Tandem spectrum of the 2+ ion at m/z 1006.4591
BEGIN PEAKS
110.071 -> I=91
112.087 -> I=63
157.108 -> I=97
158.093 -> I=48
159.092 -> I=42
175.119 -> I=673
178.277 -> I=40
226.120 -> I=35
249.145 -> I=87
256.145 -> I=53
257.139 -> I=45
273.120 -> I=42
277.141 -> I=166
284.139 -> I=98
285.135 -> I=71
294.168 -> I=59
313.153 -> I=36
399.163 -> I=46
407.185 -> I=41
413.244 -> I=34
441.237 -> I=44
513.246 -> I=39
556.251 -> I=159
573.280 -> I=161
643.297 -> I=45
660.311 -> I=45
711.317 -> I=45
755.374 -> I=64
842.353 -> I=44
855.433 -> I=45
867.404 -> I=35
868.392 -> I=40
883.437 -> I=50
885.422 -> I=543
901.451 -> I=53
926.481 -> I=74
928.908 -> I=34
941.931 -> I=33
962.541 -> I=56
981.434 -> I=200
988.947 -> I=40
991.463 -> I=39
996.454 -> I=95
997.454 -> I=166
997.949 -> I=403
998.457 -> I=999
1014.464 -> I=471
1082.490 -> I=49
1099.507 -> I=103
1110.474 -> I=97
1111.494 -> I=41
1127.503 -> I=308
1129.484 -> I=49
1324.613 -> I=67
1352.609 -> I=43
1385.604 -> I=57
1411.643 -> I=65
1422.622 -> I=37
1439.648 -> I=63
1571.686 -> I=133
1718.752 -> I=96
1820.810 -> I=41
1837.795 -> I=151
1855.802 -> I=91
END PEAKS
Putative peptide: RHFWQQDEPQSPWDR, very strong, 99%
Mods: none; Elemental formula: C90H122N28O26; Cleavages seen: 11 of 14; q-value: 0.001; Species: Zalophus californianus; Observed mass: 2010.904 Da; Peptide ends: one end was not made by the enzyme
Assignments: 110.071 [immonium H], 112.087 [immonium R-NH3], 157.108 [y1-H2O], 158.093 [y1-NH3], 159.092 [immonium W], 175.119 [y1], 226.120 [internal-PQ], 256.145 [internal-PW-CO], 257.139 [internal-HF-CO], 273.120 [y2-NH3], 277.141 [b2-NH3], 284.139 [internal-PW], 285.135 [internal-HF], 294.168 [b2], 313.153 [internal-PQS], 399.163 [internal-PWD], 413.244 [a3], 441.237 [b3], 556.251 [y4-NH3], 573.280 [y4], 660.311 [y5], 711.317 [b11-H2O^2], 755.374 [b5], 855.433 [a6], 867.404 [y7-H2O], 868.392 [y7-NH3], 883.437 [b6], 885.422 [y7], 981.434 [b7-NH3], 996.454 [y8-H2O], 997.454 [prec-H2O^2], 997.949 [prec-NH3^2], 998.457 [b7], 1014.464 [y8], 1099.507 [a8], 1110.474 [b8-NH3], 1111.494 [y9-H2O], 1127.503 [b8], 1129.484 [y9], 1324.613 [a10], 1352.609 [b10], 1385.604 [y11], 1411.643 [a11], 1422.622 [b11-NH3], 1439.648 [b11], 1571.686 [y12], 1718.752 [y13], 1837.795 [b14], 1855.802 [y14]

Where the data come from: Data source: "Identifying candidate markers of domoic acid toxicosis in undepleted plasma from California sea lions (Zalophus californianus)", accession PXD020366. The biological source of the sample is Zalophus californianus. Recorded for this sample: material: plasma, undepleted. The digestion used trypsin. The measurements were made on Orbitrap Fusion Lumos.